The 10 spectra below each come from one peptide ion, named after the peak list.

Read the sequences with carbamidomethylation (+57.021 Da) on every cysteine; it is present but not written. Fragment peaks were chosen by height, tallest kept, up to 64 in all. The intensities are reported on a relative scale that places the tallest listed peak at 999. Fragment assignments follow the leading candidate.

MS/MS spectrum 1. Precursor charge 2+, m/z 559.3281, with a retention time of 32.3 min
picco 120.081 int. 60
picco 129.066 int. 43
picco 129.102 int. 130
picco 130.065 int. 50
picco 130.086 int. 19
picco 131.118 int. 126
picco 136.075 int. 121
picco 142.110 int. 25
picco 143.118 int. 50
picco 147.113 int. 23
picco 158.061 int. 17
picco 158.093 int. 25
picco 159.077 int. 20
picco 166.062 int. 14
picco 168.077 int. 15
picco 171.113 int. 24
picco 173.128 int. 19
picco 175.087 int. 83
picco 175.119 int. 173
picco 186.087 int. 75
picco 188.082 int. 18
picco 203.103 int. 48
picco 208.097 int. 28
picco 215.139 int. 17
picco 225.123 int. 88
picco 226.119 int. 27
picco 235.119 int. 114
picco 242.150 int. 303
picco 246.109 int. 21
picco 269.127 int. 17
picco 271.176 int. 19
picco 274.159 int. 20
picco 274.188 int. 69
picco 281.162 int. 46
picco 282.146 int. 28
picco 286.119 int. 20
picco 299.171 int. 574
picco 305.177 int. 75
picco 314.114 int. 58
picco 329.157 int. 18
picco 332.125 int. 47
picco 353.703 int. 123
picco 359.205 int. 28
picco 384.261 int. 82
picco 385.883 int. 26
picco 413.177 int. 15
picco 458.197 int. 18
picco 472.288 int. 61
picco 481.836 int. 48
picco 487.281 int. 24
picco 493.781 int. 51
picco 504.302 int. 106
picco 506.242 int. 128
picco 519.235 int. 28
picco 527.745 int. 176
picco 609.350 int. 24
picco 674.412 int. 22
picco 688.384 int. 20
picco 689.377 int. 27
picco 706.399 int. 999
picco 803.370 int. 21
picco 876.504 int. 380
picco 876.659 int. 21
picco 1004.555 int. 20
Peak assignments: y2 +PS 203.103, y3 +R 359.205, y4 +L 472.288, y5 +H 609.350, y5 2+ 305.177, y6 +P 706.399, y6 2+ 353.703, y8 +GI 876.504, y9 +Q 1004.555, b2 +IQ 242.150, b3 +G 299.171, y6-H2O 688.384, y6-NH3 689.377, y9-H2O 2+ 493.781, b2-NH3 225.123, b3-H2O 281.162, b3-NH3 282.146, a3 271.176, GI-CO internal 143.118, QG-CO internal 158.093, GI internal 171.113, QG internal 186.087, PH internal 235.119, PHLR internal 504.302
Peptide: IQGIPHLRPS
Confidence: very strong
Lower-ranked matches: none close
Formula: C50H84N16O13
Monoisotopic mass: 1116.6404 Da
Specificity: one end was not made by the enzyme

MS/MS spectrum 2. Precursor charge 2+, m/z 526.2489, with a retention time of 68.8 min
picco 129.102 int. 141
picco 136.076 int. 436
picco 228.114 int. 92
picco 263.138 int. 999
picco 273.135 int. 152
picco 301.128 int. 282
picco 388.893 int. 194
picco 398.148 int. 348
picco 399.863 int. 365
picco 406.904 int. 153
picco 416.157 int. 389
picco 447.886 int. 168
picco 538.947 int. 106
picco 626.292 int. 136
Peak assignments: y2 +PF 263.138, b2 +HY 301.128, b3 +D 416.157, b5 +PL 626.292, b3-H2O 398.148, a2 273.135, immonium Y 136.076
Peptide: HYDPLYPF
Confidence: very strong
Lower-ranked matches: none close
Formula: C53H66N10O13
Monoisotopic mass: 1050.4811 Da
Specificity: one end was not made by the enzyme

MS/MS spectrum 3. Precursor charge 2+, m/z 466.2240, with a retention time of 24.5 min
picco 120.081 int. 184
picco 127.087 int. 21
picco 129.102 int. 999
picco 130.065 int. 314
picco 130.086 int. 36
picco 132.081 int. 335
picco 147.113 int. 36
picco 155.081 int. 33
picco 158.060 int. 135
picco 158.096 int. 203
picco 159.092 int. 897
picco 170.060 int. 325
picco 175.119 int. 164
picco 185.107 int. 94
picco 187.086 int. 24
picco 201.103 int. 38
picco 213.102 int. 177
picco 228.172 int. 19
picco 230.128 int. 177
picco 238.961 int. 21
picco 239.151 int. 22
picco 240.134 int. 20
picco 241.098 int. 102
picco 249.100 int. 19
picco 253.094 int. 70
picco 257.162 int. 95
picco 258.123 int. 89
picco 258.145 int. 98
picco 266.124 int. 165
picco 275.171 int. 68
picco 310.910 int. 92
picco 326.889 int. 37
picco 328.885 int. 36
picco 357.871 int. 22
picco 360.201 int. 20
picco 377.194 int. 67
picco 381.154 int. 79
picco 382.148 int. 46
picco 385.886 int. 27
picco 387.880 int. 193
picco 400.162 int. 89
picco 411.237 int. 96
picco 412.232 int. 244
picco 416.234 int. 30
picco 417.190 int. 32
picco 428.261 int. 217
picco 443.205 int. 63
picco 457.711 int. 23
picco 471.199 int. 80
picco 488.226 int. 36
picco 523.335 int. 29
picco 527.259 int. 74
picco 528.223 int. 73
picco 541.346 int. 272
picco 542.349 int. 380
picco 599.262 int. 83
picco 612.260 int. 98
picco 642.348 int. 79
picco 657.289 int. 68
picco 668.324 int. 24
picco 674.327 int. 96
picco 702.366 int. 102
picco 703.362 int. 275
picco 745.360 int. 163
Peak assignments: y1 +K 147.113, y2 +Q 275.171, y3 +H 412.232, y4 +D 527.259, y5 +F 674.327, y6 +A 745.360, b2 +WA 258.123, b5 +FDH 657.289, y1-H2O 129.102, y1-NH3 130.086, y2-H2O 257.162, y2-NH3 258.145, a2 230.128, a3 377.194, precursor-NH3 2+ 457.711, DHQ internal 381.154, FDH internal 400.162, AFDH internal 471.199, FDHQ internal 528.223, immonium F 120.081, immonium W 159.092
Peptide: WAFDHQK
Confidence: strong
Lower-ranked matches: none close
Formula: C44H58N12O11
Monoisotopic mass: 930.4348 Da
Taxon: Arabidopsis thaliana
Specificity: one end was not made by the enzyme

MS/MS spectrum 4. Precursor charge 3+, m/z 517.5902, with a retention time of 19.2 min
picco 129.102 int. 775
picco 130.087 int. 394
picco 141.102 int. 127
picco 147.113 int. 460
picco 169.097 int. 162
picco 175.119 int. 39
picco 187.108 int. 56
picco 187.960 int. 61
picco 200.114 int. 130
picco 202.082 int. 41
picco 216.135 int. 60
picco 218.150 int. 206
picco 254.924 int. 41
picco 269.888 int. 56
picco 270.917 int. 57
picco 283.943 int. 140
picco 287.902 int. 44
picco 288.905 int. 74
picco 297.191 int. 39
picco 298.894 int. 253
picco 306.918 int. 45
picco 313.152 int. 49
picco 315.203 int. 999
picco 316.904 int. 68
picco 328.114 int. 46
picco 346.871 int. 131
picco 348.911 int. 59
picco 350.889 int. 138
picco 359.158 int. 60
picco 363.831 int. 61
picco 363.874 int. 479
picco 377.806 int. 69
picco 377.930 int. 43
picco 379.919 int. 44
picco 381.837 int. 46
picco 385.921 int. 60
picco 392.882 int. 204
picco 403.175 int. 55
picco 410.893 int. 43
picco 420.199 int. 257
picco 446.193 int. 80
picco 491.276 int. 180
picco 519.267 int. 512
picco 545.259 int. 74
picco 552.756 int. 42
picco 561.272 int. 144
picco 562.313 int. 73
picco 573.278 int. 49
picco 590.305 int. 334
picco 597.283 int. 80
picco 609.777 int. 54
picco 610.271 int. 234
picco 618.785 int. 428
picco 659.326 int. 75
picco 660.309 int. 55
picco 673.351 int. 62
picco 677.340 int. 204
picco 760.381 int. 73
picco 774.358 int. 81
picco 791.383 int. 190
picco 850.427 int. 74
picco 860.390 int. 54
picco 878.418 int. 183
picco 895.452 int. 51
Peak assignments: y1 +K 147.113, y2 +A 218.150, y3 +P 315.203, y5 +DD 545.259, y6 +K 673.351, y7 +S 760.381, b1 +[Carbamyl]-R 200.114, b3 +GY 420.199, b4 +V 519.267, b5 +A 590.305, b6 +S 677.340, b7 +N 791.383, b8 +S 878.418, b10 2+ +KD 561.272, b11 2+ +D 618.785, y1-H2O 129.102, y1-NH3 130.087, y3-H2O 297.191, b3-NH3 403.175, b5-NH3 573.278, b6-H2O 659.326, b6-NH3 660.309, b7-NH3 774.358, b10-NH3 2+ 552.756, b11-H2O 2+ 609.777, b11-NH3 2+ 610.271, a4 491.276, a5 562.313, PA-CO internal 141.102, PA internal 169.097, SN internal 202.082, SK internal 216.135, DDP internal 328.114, KDD internal 359.158
Peptide: [Carbamyl]-RGYVASNSKDDPAK
Confidence: strong
Lower-ranked matches: none close
Formula: C64H103N21O24
Monoisotopic mass: 1549.7485 Da

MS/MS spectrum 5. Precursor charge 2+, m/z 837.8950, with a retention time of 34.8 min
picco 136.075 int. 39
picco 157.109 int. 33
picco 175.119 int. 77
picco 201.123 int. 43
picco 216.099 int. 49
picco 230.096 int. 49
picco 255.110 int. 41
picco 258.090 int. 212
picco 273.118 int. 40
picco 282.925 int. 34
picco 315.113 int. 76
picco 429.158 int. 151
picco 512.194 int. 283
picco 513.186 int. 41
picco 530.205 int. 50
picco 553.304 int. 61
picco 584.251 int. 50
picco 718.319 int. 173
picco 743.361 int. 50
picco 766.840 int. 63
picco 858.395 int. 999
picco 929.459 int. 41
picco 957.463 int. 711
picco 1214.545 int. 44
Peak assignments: y7 718.319, b6 743.361, b7 +D 858.395, b8 +V 957.463, b10 +PC 1214.545, TV internal 201.123, NT internal 216.099, PC-CO internal 230.096, GNT-H2O internal 255.110, PC internal 258.090, GNT internal 273.118, PCG internal 315.113, PCGN internal 429.158, PCGNT internal 530.205
Peptide: RQETVEDVPCGNTVA
Confidence: strong
Lower-ranked matches: none close
Formula: C67H111N21O27S
Monoisotopic mass: 1673.7679 Da
Taxon: Arabidopsis thaliana
Specificity: one end was not made by the enzyme

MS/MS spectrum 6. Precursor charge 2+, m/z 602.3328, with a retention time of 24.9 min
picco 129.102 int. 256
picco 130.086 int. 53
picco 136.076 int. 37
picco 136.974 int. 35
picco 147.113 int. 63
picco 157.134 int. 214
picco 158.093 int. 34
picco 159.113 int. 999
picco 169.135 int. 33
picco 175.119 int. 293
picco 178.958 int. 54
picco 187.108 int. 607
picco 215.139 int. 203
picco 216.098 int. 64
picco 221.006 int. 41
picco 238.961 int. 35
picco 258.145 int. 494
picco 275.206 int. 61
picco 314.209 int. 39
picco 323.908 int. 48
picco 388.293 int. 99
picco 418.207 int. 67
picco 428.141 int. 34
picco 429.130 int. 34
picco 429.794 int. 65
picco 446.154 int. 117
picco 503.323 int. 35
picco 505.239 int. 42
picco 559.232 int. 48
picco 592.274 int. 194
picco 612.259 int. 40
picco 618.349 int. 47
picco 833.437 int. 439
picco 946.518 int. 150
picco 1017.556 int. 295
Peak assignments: y1 +K 147.113, y2 +K 275.206, y3 +L 388.293, y4 +D 503.323, y5 +D 618.349, y7 +SQ 833.437, y8 +L 946.518, y9 +A 1017.556, b2 +SV 187.108, b3 +A 258.145, y1-H2O 129.102, y1-NH3 130.086, a2 159.113, SQ internal 216.098, SQDD internal 446.154
Peptide: SVALSQDDLKK
Confidence: very strong
Lower-ranked matches: none close
Formula: C51H90N14O19
Monoisotopic mass: 1202.6507 Da
Specificity: one end was not made by the enzyme

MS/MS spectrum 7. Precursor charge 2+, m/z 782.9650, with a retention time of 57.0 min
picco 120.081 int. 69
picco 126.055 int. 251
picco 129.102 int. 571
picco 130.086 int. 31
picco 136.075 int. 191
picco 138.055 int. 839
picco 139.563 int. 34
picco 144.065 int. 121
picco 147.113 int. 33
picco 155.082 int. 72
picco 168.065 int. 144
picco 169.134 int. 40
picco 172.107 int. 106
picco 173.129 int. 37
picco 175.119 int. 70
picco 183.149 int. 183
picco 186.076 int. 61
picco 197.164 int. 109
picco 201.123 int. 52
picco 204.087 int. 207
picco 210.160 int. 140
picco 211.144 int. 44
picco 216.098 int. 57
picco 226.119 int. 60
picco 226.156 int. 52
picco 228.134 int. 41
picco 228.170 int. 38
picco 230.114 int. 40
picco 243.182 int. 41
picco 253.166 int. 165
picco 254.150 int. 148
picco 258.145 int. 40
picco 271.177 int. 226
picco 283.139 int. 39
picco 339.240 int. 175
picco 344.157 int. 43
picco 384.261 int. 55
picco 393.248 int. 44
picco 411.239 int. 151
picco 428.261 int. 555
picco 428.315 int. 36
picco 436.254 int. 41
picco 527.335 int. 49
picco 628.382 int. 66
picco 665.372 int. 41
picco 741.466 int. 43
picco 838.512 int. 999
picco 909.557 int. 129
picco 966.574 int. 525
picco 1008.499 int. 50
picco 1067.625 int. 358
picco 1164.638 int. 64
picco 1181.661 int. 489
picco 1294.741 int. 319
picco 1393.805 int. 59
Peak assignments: y1 +R 175.119, y4 +PVG 428.261, y5 +V 527.335, y6 +T 628.382, y7 +I 741.466, y8 +P 838.512, y9 +A 909.557, y10 +G 966.574, y11 +T 1067.625, y12 +N 1181.661, y13 +L 1294.741, y14 +V 1393.805, b1 +[Carbamyl]-K 172.107, b2 +V 271.177, b3 +L 384.261, y4-NH3 411.239, y12-NH3 1164.638, b2-H2O 253.166, b2-NH3 254.150, a2 243.182, TV-CO internal 173.129, PI-CO internal 183.149, TV internal 201.123, PI internal 211.144, NT internal 216.098, GAP internal 226.119, LN internal 228.134, TGA internal 230.114, NTGA internal 344.157
Peptide: [Carbamyl]-KVLNTGAPITVPVGR
Confidence: strong
Lower-ranked matches: none close
Formula: C69H121N21O20
Monoisotopic mass: 1563.9097 Da

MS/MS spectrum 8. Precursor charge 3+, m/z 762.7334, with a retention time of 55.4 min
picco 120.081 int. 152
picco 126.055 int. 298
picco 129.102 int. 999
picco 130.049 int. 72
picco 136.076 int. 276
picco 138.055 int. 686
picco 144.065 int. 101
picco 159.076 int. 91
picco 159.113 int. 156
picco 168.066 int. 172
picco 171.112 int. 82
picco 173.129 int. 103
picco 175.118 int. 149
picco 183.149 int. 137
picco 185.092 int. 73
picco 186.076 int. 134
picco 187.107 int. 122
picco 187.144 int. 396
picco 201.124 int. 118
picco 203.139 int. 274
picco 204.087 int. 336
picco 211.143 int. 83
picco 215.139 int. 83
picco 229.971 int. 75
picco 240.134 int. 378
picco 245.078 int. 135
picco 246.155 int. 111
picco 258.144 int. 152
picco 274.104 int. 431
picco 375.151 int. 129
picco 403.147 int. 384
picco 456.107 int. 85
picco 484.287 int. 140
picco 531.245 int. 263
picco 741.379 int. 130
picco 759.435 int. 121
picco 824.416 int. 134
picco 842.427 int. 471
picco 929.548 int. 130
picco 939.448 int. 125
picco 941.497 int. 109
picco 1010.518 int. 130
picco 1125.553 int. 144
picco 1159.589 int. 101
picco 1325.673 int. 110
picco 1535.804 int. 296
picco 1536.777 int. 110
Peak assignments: y2 +LA 203.139, y7 759.435, y9 +GI 929.548, y11 +DD 1159.589, b2 +TG 159.076, b3 +D 274.104, b4 +E 403.147, b5 +K 531.245, b7 +PI 741.379, b8 +T 842.427, b9 +V 941.497, b8-H2O 824.416, b10-H2O 1010.518, a4 375.151
Peptide: TGDEKPITVSVDDGIRPTTTLA
Confidence: very strong
Lower-ranked matches: none close
Formula: C97H164N26O37
Monoisotopic mass: 2285.1751 Da
Taxon: Arabidopsis thaliana
Specificity: one end was not made by the enzyme

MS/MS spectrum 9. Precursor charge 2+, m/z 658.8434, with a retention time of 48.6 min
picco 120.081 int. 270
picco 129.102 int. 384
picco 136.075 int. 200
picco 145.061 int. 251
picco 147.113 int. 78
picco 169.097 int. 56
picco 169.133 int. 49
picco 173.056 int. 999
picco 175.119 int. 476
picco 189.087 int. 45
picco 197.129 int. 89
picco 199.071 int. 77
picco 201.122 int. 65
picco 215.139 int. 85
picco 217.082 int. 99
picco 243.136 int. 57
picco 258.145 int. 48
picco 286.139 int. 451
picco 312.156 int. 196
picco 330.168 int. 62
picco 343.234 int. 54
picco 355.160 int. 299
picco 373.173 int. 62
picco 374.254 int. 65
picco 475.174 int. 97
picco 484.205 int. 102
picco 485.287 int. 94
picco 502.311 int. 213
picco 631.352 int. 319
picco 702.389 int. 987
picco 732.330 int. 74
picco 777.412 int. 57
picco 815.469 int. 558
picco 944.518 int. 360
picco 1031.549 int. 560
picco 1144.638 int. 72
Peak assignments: y1 +R 175.119, y3 +AK 374.254, y4 +Q 502.311, y5 +E 631.352, y6 +A 702.389, y7 +I 815.469, y8 +E 944.518, y9 +S 1031.549, y10 +L 1144.638, b1 +[Carbamyl]-E 173.056, b2 +L 286.139, b3 +S 373.173, y4-NH3 485.287, b3-H2O 355.160, b4-H2O 484.205, a1 145.061, a2 258.145, SE-CO internal 189.087, SE-H2O internal 199.071, LS internal 201.122, EI-CO internal 215.139, SE internal 217.082, EI internal 243.136, LSE-H2O internal 312.156, LSE internal 330.168
Peptide: [Carbamyl]-ELSEIAEQAKR
Confidence: strong
Lower-ranked matches: none close
Formula: C54H93N17O21
Monoisotopic mass: 1315.6732 Da

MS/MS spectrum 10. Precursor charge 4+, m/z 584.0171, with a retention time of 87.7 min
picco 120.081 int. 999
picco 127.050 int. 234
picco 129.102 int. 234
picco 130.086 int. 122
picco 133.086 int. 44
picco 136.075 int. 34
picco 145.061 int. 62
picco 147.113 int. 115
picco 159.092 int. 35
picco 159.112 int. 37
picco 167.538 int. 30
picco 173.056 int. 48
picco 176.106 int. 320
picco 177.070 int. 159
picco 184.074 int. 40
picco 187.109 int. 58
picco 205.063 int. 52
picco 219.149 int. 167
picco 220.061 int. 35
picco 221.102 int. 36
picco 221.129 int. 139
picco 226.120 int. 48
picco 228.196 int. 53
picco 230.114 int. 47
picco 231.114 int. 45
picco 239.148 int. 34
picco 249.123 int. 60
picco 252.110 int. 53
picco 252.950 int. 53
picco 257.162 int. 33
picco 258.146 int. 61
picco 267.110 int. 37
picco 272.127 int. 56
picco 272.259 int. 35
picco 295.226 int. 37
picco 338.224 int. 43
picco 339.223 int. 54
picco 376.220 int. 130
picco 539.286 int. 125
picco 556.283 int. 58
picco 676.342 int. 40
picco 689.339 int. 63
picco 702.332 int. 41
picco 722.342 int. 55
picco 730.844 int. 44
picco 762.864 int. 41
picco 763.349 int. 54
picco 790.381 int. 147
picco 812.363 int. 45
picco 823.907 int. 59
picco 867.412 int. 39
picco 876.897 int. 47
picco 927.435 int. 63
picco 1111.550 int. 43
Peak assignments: y1 +K 147.113, y3 +TQ 376.220, y4 +Y 539.286, y5 +H 676.342, y5 3+ 226.120, y6 +N 790.381, y7 +H 927.435, y9 +AL 1111.550, y9 2+ 556.283, y11 2+ +HE 689.339, y12 2+ +M[Oxidation] 762.864, y1-H2O 129.102, y1-NH3 130.086, y2-H2O 257.162, y2-NH3 258.146, a2 187.109, FT-CO internal 221.129, TQ internal 230.114, FT-H2O internal 231.114, FT internal 249.123, HN internal 252.110, HE internal 267.110, immonium F 120.081, immonium Y 136.075
Peptide: DVFTCSVM[Oxidation]HEALHNHYTQK
Confidence: very strong
Lower-ranked matches: none close
Formula: C100H149N29O32S2
Monoisotopic mass: 2332.0365 Da
Specificity: one end was not made by the enzyme

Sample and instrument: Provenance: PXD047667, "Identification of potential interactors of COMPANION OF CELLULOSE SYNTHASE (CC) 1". The material is from Arabidopsis thaliana. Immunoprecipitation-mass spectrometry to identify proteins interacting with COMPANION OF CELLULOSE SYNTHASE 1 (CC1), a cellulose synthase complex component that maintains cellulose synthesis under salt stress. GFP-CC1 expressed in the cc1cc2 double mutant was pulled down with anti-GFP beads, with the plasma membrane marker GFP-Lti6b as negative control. Conditions of this sample: material: seedlings; time: 10 days growth; medium: liquid half-strength Murashige and Skoog with 1% sucrose; extract: microsomal fraction, anti-GFP immunoprecipitation. Proteolysis: trypsin. The fragmentation method was HCD, and the measurements were made on Q Exactive HF.